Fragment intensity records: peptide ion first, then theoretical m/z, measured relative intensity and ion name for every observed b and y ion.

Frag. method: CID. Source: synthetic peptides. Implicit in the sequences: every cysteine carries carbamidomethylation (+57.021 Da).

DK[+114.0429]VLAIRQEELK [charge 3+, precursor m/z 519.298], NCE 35
260.197/0.19 <y2>
358.172/0.07 <b2>
389.239/0.02 <y3>
401.725/0.03 <y6++>
457.241/0.09 <b3>
458.267/0.07 <y7++>
493.785/0.18 <y8++>
550.327/0.52 <y9++>
570.325/0.04 <b4>
584.328/0.04 <b9++>
599.861/1.00 <y10++>
641.362/0.04 <b5>
648.849/0.20 <b10++>
705.391/0.04 <b11++>
754.446/0.02 <b6>

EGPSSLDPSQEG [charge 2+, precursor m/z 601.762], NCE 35
187.071/0.04 <b2>
205.082/0.03 <y2>
333.140/0.04 <y3>
371.156/0.06 <b4>
420.173/0.04 <y4>
458.188/0.04 <b5>
517.225/0.93 <y5>
571.272/0.50 <b6>
632.252/0.49 <y6>
686.299/1.00 <b7>
745.336/0.03 <y7>
783.352/0.05 <b8>
832.368/0.10 <y8>
870.384/0.05 <b9>
998.443/0.22 <b10>
1073.475/0.01 <y11>

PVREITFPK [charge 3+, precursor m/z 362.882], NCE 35
147.113/0.08 <y1>
177.118/0.02 <b3++>
197.128/0.02 <b2>
241.640/0.14 <b4++>
244.166/0.16 <y2>
246.644/0.02 <y4++>
298.182/0.11 <b5++>
348.706/0.09 <b6++>
353.230/0.02 <b3>
391.234/0.08 <y3>
422.240/0.13 <b7++>
445.758/0.40 <y7++>
470.766/0.03 <b8++>
482.272/0.07 <b4>
492.282/0.16 <y4>
495.293/1.00 <y8++>
595.356/0.07 <b5>
605.366/0.02 <y5>
696.404/0.09 <b6>
843.472/0.14 <b7>